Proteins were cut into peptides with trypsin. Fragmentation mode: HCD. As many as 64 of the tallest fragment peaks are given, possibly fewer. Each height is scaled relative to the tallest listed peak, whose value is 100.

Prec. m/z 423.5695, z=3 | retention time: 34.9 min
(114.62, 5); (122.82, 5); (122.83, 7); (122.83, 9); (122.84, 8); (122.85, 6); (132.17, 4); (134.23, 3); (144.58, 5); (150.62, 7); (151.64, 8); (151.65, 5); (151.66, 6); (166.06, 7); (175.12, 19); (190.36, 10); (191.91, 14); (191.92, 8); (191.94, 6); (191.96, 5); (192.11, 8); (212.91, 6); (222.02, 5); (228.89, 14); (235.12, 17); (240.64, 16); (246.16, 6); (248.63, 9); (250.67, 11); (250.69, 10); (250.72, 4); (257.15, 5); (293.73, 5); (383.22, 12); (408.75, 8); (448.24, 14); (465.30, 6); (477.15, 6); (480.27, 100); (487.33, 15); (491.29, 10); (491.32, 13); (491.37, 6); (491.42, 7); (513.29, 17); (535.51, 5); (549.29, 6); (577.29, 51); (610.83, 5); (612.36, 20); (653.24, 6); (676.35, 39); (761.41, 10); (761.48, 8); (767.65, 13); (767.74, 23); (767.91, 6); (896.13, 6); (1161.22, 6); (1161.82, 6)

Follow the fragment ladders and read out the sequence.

Neutral precursor mass: 1267.687 Da, from m/z 423.5695 at charge 3+.

Here is the y series, read from the C-terminus and starting from water plus a proton (19.018):
y1 175.12: +156.10 = R
y2 246.16: +71.04 = A
y3 383.22: +137.06 = H
y4 480.27: +97.05 = P
Remainder from the last y ion to MH+: 788.42 = residues not identified by this step

b ions read from the N-terminal end; the starting point is a proton (1.007):
b2 448.24: +447.23 = perhaps A + M(+15.99), or M + S, after taking off the terminal +229.16 (order unknown)
b3 577.29: +129.05 = E
b4 676.35: +99.06 = V

Between the cleavages of b 676.35 and y 480.27, by the precursor mass: 113.08 = L/I

What the steps support is (447.23 Da)EVLPHAR; they leave the rest open. I and L are not distinguished.

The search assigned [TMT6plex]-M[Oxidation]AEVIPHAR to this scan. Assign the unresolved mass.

447.23 Da is [TMT6plex]-M[Oxidation]A, whose residues add up to 447.235.
The peptide's calculated mass is 1267.691 Da.

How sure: 99%
Peak identities: 175.12 is y(1), 246.16 is y(2), 383.22 is y(3), 192.11 is y(3)++, 480.27 is y(4), 240.64 is y(4)++, 448.24 is b(2), 577.29 is b(3), 676.35 is b(4), 513.29 is b(3)-CH4SO, 612.36 is b(4)-CH4SO, 549.29 is a(3)